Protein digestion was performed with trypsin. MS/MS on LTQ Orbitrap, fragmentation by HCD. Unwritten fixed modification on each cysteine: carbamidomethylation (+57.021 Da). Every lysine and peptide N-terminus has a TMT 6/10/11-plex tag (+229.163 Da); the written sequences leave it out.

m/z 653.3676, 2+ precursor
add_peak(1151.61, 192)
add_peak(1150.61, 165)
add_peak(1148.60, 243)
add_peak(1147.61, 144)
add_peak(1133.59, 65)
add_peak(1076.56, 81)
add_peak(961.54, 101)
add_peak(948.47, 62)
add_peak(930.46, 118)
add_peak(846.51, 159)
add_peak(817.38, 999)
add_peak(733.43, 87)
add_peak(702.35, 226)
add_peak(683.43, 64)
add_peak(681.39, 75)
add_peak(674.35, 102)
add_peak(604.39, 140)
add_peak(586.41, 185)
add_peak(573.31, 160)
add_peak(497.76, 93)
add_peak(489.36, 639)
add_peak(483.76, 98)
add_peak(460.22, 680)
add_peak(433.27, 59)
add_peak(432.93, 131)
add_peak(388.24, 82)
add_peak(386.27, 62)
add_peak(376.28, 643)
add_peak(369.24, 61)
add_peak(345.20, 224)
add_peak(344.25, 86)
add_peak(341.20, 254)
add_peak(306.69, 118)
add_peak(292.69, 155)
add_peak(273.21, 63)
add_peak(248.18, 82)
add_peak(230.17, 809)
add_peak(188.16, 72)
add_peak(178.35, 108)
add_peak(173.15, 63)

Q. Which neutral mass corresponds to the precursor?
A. It comes to 1304.721 Da, via (m/z − 1.00728) × 2.

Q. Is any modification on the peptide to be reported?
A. Negative.

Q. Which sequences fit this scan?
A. DDLEDIK (confident, 99%)

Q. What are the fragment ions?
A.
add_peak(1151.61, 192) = none
add_peak(1150.61, 165) = none
add_peak(1148.60, 243) = none
add_peak(1147.61, 144) = none
add_peak(1133.59, 65) = none
add_peak(1076.56, 81) = none
add_peak(961.54, 101) = y6
add_peak(948.47, 62) = none
add_peak(930.46, 118) = b6
add_peak(846.51, 159) = y5
add_peak(817.38, 999) = b5
add_peak(733.43, 87) = y4
add_peak(702.35, 226) = b4
add_peak(683.43, 64) = none
add_peak(681.39, 75) = none
add_peak(674.35, 102) = a4
add_peak(604.39, 140) = y3
add_peak(586.41, 185) = none
add_peak(573.31, 160) = b3
add_peak(497.76, 93) = none
add_peak(489.36, 639) = y2
add_peak(483.76, 98) = none
add_peak(460.22, 680) = b2
add_peak(433.27, 59) = none
add_peak(432.93, 131) = none
add_peak(388.24, 82) = none
add_peak(386.27, 62) = none
add_peak(376.28, 643) = y1
add_peak(369.24, 61) = none
add_peak(345.20, 224) = b1
add_peak(344.25, 86) = none
add_peak(341.20, 254) = none
add_peak(306.69, 118) = none
add_peak(292.69, 155) = none
add_peak(273.21, 63) = none
add_peak(248.18, 82) = none
add_peak(230.17, 809) = whole tag
add_peak(188.16, 72) = none
add_peak(178.35, 108) = none
add_peak(173.15, 63) = none